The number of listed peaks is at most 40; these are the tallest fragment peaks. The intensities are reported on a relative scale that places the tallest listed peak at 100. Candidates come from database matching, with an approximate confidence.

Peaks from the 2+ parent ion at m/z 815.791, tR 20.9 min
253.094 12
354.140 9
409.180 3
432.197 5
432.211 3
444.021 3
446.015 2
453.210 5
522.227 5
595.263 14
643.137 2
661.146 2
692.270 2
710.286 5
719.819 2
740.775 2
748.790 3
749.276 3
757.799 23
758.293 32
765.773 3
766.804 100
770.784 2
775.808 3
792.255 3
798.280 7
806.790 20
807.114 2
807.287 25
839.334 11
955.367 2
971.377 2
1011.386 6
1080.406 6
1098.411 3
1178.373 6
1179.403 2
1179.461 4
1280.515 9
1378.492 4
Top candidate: DHTVS[Phospho]GDEDYC[Carbamidomethyl]PR
Match probability: 99%
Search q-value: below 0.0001
Taxon: Homo sapiens
Residues the ladder does not order: G6-D7, C11-R13
Identified fragments: 253.094 [b2] | 354.140 [b3] | 432.197 [y3] | 453.210 [b4] | 522.227 [b5-H3PO4] | 595.263 [y4] | 692.270 [y5-H2O] | 710.286 [y5] | 749.276 [y12-H2O++] | 758.293 [y12++] | 766.804 [p-H3PO4++] | 792.255 [b7] | 806.790 [p-H2O++] | 807.287 [p-NH3++] | 839.334 [y6] | 1011.386 [y8] | 1080.406 [y9-H3PO4] | 1178.373 [y9] | 1179.461 [y10-H3PO4] | 1280.515 [y11-H3PO4] | 1378.492 [y11]

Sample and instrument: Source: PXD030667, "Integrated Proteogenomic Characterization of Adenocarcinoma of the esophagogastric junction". The sample was prepared from Homo sapiens. The enzyme used for digestion was trypsin. Instrument | autoflex.